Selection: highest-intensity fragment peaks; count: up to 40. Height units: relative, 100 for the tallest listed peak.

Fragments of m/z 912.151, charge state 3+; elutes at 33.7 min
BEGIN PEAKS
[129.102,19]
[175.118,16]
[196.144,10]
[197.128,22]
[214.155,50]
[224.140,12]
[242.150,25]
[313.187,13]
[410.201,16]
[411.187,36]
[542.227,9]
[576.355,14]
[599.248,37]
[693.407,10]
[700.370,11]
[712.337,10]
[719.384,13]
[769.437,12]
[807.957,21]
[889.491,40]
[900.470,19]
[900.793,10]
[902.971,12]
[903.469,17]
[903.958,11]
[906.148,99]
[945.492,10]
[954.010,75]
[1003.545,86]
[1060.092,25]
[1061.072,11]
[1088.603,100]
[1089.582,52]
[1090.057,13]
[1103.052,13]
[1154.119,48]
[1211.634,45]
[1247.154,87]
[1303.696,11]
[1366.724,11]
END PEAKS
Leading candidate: QLADMGLVEYTQYAPVKLTPQGRR, 0.99
Modifications: none | Chemical formula: C121H196N34O36S | Calculated mass: 2733.4272 Da | Share of listed intensity explained: 79% | Bonds covered: 13 of 23 | Species: Akkermansia muciniphila | Residues the ladder does not order: T11-Q12, Y13-A14, P15-R23
Matched peaks:
  175.118 y1
  576.355 y10^2
  693.407 y12^2
  807.957 y14^2
  889.491 y15^2
  954.010 y16^2
  1003.545 y17^2
  1060.092 y18^2
  1088.603 y19^2
  1154.119 y20^2
  1211.634 y21^2
  1247.154 y22^2
  1303.696 y23^2
  242.150 b2
  313.187 b3
  224.140 b2-H2O
  410.201 b4-H2O
  411.187 b4-NH3
  542.227 b5-NH3
  599.248 b6-NH3
  712.337 b7-NH3
  214.155 a2
  906.148 precursor-H2O^3
  197.128 int. PV

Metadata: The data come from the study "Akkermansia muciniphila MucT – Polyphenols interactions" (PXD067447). This one is from Akkermansia muciniphila ATCC BAA-835. Recorded for this sample: strain: MucT (ATCC BAA-835); material: cells; medium: basal medium; treatment: vehicle control; time: 12 h. The protease here was trypsin. Peptides were fragmented with HCD and the spectra were recorded on Orbitrap Exploris 480.